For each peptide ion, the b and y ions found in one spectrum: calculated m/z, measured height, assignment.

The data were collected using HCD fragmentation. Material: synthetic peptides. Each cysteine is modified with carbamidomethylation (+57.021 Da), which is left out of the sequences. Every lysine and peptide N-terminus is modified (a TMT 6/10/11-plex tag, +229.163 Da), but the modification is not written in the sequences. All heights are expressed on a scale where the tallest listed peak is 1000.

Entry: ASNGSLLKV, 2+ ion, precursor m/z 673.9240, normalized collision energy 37
x=301.207 y=590 "b1"
x=388.239 y=260 "b2"
x=475.344 y=540 "y2"
x=502.282 y=230 "b3"
x=559.304 y=100 "b4"
x=588.428 y=370 "y3"
x=615.385 y=1000 "b8 2+"
x=646.336 y=450 "b5"
x=701.512 y=140 "y4"
x=759.420 y=590 "b6"
x=788.544 y=110 "y5"
x=845.566 y=260 "y6"
x=872.504 y=590 "b7"
x=959.609 y=210 "y7"
x=1046.641 y=500 "y8"

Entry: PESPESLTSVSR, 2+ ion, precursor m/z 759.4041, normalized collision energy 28
x=175.119 y=430 "y1"
x=262.151 y=70 "y2"
x=361.219 y=40 "y3"
x=448.251 y=50 "y4"
x=456.266 y=1000 "b2"
x=543.298 y=520 "b3"
x=549.299 y=80 "y5"
x=662.383 y=40 "y6"
x=749.415 y=430 "y7"
x=769.393 y=390 "b5"
x=856.425 y=140 "b6"
x=969.509 y=130 "b7"
x=975.511 y=420 "y9"
x=1062.543 y=490 "y10"
x=1070.557 y=130 "b8"
x=1157.589 y=90 "b9"
x=1191.585 y=80 "y11"
x=1256.657 y=60 "b10"
x=1343.689 y=140 "b11"

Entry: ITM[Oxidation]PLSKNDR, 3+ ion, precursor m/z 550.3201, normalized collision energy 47
x=175.119 y=1000 "y1"
x=290.146 y=60 "y2"
x=343.254 y=390 "b1"
x=381.227 y=90 "y4 2+"
x=404.189 y=50 "y3"
x=424.743 y=60 "y5 2+"
x=444.302 y=420 "b2"
x=481.285 y=30 "y6 2+"
x=529.811 y=230 "y7 2+"
x=591.337 y=100 "b3"
x=761.447 y=20 "y4"
x=848.479 y=50 "y5"
x=1058.616 y=90 "y7"

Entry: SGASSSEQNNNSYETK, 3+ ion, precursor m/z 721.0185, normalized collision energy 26
x=376.276 y=370 "y1"
x=445.261 y=50 "b3"
x=477.323 y=750 "y2"
x=532.293 y=50 "b4"
x=606.366 y=1000 "y3"
x=619.325 y=160 "b5"
x=706.357 y=160 "b6"
x=769.429 y=830 "y4"
x=835.399 y=430 "b7"
x=856.461 y=540 "y5"
x=963.458 y=490 "b8"
x=970.504 y=180 "y6"
x=1077.501 y=270 "b9"
x=1084.547 y=70 "y7"
x=1191.544 y=160 "b10"
x=1198.590 y=80 "y8"
x=1305.587 y=50 "b11"

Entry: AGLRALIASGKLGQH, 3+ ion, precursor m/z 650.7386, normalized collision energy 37
x=156.077 y=1000 "y1"
x=301.207 y=230 "b1"
x=314.211 y=90 "b4 2+"
x=341.157 y=100 "y3"
x=349.729 y=30 "b5 2+"
x=358.229 y=20 "b2"
x=406.271 y=50 "b6 2+"
x=454.241 y=50 "y4"
x=462.813 y=40 "b7 2+"
x=471.313 y=40 "b3"
x=478.280 y=30 "y7 2+"
x=498.332 y=50 "b8 2+"
x=541.848 y=20 "b9 2+"
x=570.340 y=20 "y9 2+"
x=748.987 y=50 "b11 2+"
x=796.994 y=40 "y13 2+"
x=805.530 y=70 "b12 2+"
x=811.499 y=50 "y5"
x=825.504 y=70 "y14 2+"
x=834.040 y=80 "b13 2+"
x=868.520 y=40 "y6"
x=924.619 y=30 "b7"
x=955.552 y=70 "y7"
x=995.656 y=30 "b8"
x=1026.589 y=70 "y8"
x=1139.673 y=20 "y9"

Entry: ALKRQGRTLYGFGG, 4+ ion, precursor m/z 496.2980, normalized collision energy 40
x=133.061 y=1000 "y2"
x=280.129 y=86 "y3"
x=301.207 y=86 "b1"
x=309.888 y=86 "b4 3+"
x=386.278 y=143 "b3 2+"
x=414.291 y=57 "b2"
x=423.615 y=29 "b7 3+"
x=457.298 y=114 "b8 3+"
x=464.329 y=57 "b4 2+"
x=494.993 y=86 "b9 3+"
x=549.347 y=428 "b10 3+"
x=556.869 y=57 "b6 2+"
x=568.354 y=714 "b11 3+"
x=617.377 y=57 "b12 3+"
x=852.028 y=29 "b11 2+"

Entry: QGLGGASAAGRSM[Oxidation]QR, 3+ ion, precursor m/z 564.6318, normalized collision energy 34
x=175.119 y=625 "y1"
x=303.178 y=250 "y2"
x=358.229 y=375 "b1"
x=415.250 y=375 "b2"
x=528.334 y=375 "b3"
x=578.325 y=250 "b11 2+"
x=585.356 y=250 "b4"
x=642.377 y=1000 "b5"
x=667.833 y=125 "y14 2+"
x=713.414 y=875 "b6"
x=759.388 y=125 "b14 2+"
x=800.446 y=375 "b7"
x=871.484 y=250 "b8"

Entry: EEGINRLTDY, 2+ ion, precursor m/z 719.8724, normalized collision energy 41
x=182.081 y=130 "y1"
x=297.108 y=110 "y2"
x=359.213 y=350 "b1"
x=464.756 y=270 "b6 2+"
x=488.255 y=390 "b2"
x=521.298 y=40 "b7 2+"
x=545.277 y=1000 "b3"
x=571.822 y=80 "b8 2+"
x=629.335 y=440 "b9 2+"
x=658.361 y=740 "b4"
x=667.341 y=70 "y5"
x=772.404 y=440 "b5"
x=781.384 y=80 "y6"
x=894.468 y=60 "y7"
x=951.489 y=270 "y8"
x=1080.532 y=190 "y9"

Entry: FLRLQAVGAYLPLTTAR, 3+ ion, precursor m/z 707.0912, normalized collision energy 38
x=175.119 y=560 "y1"
x=246.156 y=70 "y2"
x=323.716 y=180 "b3 2+"
x=329.698 y=70 "y6 2+"
x=347.204 y=90 "y3"
x=377.239 y=150 "b1"
x=380.258 y=30 "b4 2+"
x=444.287 y=180 "b5 2+"
x=448.251 y=210 "y4"
x=479.805 y=120 "b6 2+"
x=490.323 y=160 "b2"
x=529.340 y=120 "b7 2+"
x=557.850 y=430 "b8 2+"
x=561.336 y=190 "y5"
x=593.369 y=860 "b9 2+"
x=646.424 y=40 "b3"
x=658.388 y=1000 "y6"
x=674.901 y=890 "b10 2+"
x=731.443 y=460 "b11 2+"
x=759.508 y=80 "b4"
x=771.472 y=190 "y7"
x=779.969 y=30 "b12 2+"
x=872.017 y=30 "y16 2+"
x=887.566 y=40 "b5"
x=934.536 y=190 "y8"
x=958.604 y=40 "b6"
x=973.077 y=20 "b16 2+"
x=1005.573 y=90 "y9"
x=1062.594 y=490 "y10"
x=1114.693 y=60 "b8"
x=1161.663 y=170 "y11"
x=1185.731 y=200 "b9"
x=1232.700 y=150 "y12"
x=1348.794 y=150 "b10"
x=1360.758 y=80 "y13"
x=1461.878 y=70 "b11"
x=1473.842 y=80 "y14"

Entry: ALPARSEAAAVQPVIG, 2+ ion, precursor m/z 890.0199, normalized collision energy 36
x=189.123 y=100 "y2"
x=288.192 y=20 "y3"
x=301.207 y=140 "b1"
x=385.245 y=110 "y4"
x=414.291 y=150 "b2"
x=513.303 y=30 "y5"
x=548.819 y=120 "b9 2+"
x=582.381 y=10 "b4"
x=584.338 y=420 "b10 2+"
x=633.872 y=350 "b11 2+"
x=697.901 y=1000 "b12 2+"
x=738.482 y=10 "b5"
x=746.428 y=110 "b13 2+"
x=795.962 y=120 "b14 2+"
x=825.483 y=10 "y9"
x=852.504 y=20 "b15 2+"
x=954.557 y=20 "b7"
x=1025.594 y=10 "b8"
x=1096.631 y=30 "b9"
x=1167.668 y=100 "b10"
x=1266.737 y=140 "b11"
x=1365.749 y=40 "y14"
x=1394.795 y=170 "b12"